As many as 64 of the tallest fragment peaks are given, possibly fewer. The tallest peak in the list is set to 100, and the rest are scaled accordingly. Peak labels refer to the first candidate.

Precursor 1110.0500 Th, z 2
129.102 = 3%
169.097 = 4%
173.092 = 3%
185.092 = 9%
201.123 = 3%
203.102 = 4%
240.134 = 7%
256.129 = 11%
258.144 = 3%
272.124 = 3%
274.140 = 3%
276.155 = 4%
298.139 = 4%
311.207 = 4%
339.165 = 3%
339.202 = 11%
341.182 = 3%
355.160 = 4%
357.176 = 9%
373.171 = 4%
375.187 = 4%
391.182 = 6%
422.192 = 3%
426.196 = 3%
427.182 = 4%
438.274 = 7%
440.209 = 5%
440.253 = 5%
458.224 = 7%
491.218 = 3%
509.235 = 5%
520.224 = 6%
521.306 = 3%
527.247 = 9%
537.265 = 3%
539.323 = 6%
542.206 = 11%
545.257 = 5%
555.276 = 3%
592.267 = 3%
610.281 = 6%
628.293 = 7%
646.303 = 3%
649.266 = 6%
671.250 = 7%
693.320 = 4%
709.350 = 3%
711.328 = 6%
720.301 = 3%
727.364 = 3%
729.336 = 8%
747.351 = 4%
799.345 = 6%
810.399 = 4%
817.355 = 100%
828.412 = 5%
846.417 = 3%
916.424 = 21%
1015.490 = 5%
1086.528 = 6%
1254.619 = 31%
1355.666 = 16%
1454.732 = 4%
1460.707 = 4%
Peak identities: 276.16 y2 +EK, 391.18 y3 +D, 520.22 y4 +E, 649.27 y5 +E, 720.30 y6 +A, 817.36 y7 +P, 916.42 y8 +V, 1015.49 y9 +V, 1086.53 y10 +A, 1254.62 y12 +PA, 1355.67 y13 +T, 1454.73 y14 +V, 203.10 b2 +TT, 274.14 b3 +A, 375.19 b4 +T, 129.10 y1-H2O, 258.14 y2-H2O, 373.17 y3-H2O, 799.35 y7-H2O, 185.09 b2-H2O, 256.13 b3-H2O, 357.18 b4-H2O, 458.22 b5-H2O, 545.26 b6-H2O, 646.30 b7-H2O, 747.35 b8-H2O, 846.42 b9-H2O, 169.10 int(PA), 173.09 int(TA), 201.12 int(TV), 240.13 int(PAA), 298.14 int(PAE), 339.20 int(PAAV), 341.18 int(TPAA), 427.18 int(PAEE), 542.21 int(PAEED), 671.25 int(PAEEDE)
Top hit: TTATTSTTVTPAAVVPAEEDEK, 0.99
Mods: none | Molecular formula: C93H155N23O39 | Monoisotopic mass: 2218.0853 Da | Precursor mass error: +0.1 ppm | Matched intensity: 74% | Observed mass: 2218.085 Da | Residues whose order the peaks leave open: T5-T8, P11-A12, E21-K22

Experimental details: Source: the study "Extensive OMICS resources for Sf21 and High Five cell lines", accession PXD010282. Organisms in this study: Spodoptera frugiperda and Trichoplusia ni. Conditions of this sample: strain: Sf21; material: cells; extract: tryptic peptides, high pH reversed-phase prefractionated; method: MaxQuant Andromeda peak list, HCD FTMS. Proteins were subjected to digestion with trypsin. The peak lists were processed by MaxQuant, which moves fragments of known charge to their 1+ m/z.